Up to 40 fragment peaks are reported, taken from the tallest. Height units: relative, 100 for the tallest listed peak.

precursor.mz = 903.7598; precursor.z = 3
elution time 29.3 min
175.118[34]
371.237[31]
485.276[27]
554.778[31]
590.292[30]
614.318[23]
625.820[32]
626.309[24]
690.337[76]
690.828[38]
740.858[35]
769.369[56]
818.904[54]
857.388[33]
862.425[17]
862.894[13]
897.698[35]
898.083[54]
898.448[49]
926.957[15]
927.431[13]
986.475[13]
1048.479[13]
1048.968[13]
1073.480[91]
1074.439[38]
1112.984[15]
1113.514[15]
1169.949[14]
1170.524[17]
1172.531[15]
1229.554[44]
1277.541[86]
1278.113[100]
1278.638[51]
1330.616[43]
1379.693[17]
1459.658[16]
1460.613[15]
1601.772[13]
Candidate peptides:
- [TMTpro]-SREQSSEAAETGVSENEENPVR | confident, 99%
Modifications: a TMTpro tag on the N-terminus
Formula: C102[13C]7H178N32[15N]2O46
Calculated mass: 2708.2810 Da
Precursor error: -8.6 ppm
Backbone bonds with an ion: 12 of 21
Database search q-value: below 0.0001
Species: Homo sapiens
Neutral mass: 2708.258 Da
Order not fixed by the main ion series: S1-E7, E15-E17, P20-V21
Marked peaks:
175.118 y1
371.237 y3
485.276 y4
614.318 y5
1073.480 y9
1172.531 y10
1229.554 y11
1330.616 y12
1459.658 y13
554.778 b7^2
590.292 b8^2
625.820 b9^2
690.337 b10^2
740.858 b11^2
769.369 b12^2
818.904 b13^2
862.425 b14^2
1048.479 b17^2
1112.984 b18^2
857.388 y16-NH3^2
898.083 precursor-NH3^3

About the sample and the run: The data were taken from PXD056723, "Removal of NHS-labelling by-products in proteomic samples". Organisms in this study: Homo sapiens and Bos taurus. Sample conditions: strain: Expi293; material: cell line tryptic peptides; treatment: Tris quench. Proteins were subjected to digestion with trypsin. MS2 spectra: HCD, acquired on Orbitrap Ascend.